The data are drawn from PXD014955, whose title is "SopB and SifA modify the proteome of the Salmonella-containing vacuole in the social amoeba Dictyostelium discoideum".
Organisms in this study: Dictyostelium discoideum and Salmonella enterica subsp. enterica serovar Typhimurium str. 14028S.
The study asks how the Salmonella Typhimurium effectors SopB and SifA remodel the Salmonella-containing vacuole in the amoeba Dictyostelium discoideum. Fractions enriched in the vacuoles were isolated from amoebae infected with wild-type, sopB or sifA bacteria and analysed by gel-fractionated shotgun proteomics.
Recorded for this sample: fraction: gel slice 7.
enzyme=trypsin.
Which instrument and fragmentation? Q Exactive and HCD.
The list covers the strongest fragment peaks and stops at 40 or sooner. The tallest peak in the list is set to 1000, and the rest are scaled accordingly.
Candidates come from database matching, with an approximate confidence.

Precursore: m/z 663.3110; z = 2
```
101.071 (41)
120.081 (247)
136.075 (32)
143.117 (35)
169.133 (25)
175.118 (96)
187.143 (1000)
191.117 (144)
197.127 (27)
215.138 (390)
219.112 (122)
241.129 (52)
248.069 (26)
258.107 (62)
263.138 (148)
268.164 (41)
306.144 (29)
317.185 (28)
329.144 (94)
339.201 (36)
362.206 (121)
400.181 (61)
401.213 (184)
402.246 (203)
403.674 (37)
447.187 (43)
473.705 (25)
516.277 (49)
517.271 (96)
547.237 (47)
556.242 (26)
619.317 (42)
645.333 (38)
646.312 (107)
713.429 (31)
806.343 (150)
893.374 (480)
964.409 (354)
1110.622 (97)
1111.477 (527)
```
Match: TIFASC(+57.02)EDGAVR
Conf.: very high, 99%
Monoisotopic mass: 1324.6082 Da
Precursor mass error: -0.5 ppm
Share of listed intensity explained: 80%
Bonds covered: 8 of 11
Taxon: Dictyostelium discoideum
Neutral mass: 1324.607 Da
Order not fixed by the main ion series: T1-I2, G9-V11
Marked peaks: 120.081 is imm. F; 175.118 is y(1); 187.143 is a(2); 191.117 is int(FA-CO); 197.127 is b(2)-H2O; 215.138 is b(2); 219.112 is int(FA); 248.069 is int(SC(+57.02)); 306.144 is int(FAS); 362.206 is b(3); 402.246 is y(4); 403.674 is y(7)++; 447.187 is y(8)++; 473.705 is y(9)-H2O++; 517.271 is y(5); 547.237 is y(10)-H2O++; 556.242 is y(10)++; 646.312 is y(6); 806.343 is y(7); 893.374 is y(8); 964.409 is y(9); 1111.477 is y(10)